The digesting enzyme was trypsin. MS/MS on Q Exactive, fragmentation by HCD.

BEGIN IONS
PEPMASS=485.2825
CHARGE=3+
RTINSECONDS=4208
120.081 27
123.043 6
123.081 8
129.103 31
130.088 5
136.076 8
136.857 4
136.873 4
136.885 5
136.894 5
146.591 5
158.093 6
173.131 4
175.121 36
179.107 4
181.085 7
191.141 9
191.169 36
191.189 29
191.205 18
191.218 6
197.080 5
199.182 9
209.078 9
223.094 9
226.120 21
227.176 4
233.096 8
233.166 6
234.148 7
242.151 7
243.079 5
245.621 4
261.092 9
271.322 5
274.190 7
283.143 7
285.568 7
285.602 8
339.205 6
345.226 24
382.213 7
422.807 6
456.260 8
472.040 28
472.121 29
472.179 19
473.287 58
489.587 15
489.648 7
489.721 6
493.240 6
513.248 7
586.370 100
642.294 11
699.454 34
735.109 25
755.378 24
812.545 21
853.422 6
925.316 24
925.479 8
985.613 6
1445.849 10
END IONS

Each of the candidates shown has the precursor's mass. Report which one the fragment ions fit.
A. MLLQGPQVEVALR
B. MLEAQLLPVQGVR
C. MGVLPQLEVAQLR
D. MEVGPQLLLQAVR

D. The counts of b and y ions that match are 1 for A, 2 for B, 2 for C and 10 for D.

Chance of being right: 0.99
Peak assignments:
175.121  y1
274.190  y2
345.226  y3
473.287  y4
586.370  y5
699.454  y6
812.545  y7
261.092  b2
642.294  b6
755.378  b7
158.093  y1-NH3
456.260  y4-NH3
243.079  b2-H2O
233.096  a2
283.143  int GPQ
339.205  int PQL
382.213  int VGPQ